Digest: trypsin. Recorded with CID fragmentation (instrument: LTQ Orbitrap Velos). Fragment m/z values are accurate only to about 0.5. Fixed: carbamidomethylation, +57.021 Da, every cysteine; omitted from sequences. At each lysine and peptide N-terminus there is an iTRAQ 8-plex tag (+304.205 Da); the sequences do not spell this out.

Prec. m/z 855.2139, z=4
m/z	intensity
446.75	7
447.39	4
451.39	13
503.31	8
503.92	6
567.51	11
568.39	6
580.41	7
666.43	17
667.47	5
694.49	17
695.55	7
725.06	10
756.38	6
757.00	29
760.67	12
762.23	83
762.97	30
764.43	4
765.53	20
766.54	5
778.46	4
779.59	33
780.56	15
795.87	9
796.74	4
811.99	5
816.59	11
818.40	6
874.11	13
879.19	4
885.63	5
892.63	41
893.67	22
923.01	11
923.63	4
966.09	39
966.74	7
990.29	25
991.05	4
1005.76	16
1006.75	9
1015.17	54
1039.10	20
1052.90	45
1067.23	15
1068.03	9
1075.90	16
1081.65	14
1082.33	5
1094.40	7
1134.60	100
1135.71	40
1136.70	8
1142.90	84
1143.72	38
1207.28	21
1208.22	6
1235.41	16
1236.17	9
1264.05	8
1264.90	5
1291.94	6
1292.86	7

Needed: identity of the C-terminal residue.
K = lysine.

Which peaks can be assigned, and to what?
451.39 y1
567.51 b2
580.41 y2
666.43 b3
667.47 b3 isotope
694.49 y3
695.55 y3 isotope
762.23 y17(3+)
765.53 y4
766.54 y4 isotope
778.46 y11(2+)
779.59 b4
780.56 b4 isotope
892.63 b5
893.67 b5 isotope
1005.76 b6
1094.40 y16(2+)
1134.60 b7
1135.71 b7 isotope
1142.90 y17(2+)
1235.41 b18(2+)
1264.05 y19(2+)
1291.94 b19(2+)

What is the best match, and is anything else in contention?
{"FDVILLEPPLEEYYRETGIAANEK": "99%"}